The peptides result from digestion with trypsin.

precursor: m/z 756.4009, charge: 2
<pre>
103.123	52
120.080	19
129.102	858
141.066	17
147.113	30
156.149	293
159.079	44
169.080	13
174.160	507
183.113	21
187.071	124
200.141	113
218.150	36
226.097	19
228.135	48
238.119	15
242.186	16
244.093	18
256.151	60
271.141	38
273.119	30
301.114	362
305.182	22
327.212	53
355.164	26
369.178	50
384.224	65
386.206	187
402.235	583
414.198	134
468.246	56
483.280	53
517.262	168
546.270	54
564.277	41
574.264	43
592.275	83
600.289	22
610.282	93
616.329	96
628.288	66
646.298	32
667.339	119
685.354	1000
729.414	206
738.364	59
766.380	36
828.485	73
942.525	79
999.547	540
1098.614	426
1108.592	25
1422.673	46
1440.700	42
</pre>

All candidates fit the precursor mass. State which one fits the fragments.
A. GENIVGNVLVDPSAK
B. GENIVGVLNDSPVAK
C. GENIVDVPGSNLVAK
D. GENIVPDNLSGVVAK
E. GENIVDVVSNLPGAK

Answer: A
How many b and y ions does each candidate match? 14 for A, 9 for B, 8 for C, 7 for D and 8 for E.

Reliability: 90%
Fragment annotation: 129.10 [y(1)-18]; 147.11 [y(1)]; 159.08 [a(2)]; 187.07 [b(2)]; 200.14 [y(2)-18]; 218.15 [y(2)]; 228.14 [internal NI]; 244.09 [internal EN]; 271.14 [internal VGN]; 273.12 [a(3)]; 301.11 [b(3)]; 305.18 [y(3)]; 384.22 [y(4)-18]; 386.21 [a(4)]; 402.24 [y(4)]; 414.20 [b(4)]; 517.26 [y(5)]; 616.33 [y(6)]; 729.41 [y(7)]; 766.38 [b(8)-17]; 828.49 [y(8)]; 942.53 [y(9)]; 999.55 [y(10)]; 1098.61 [y(11)]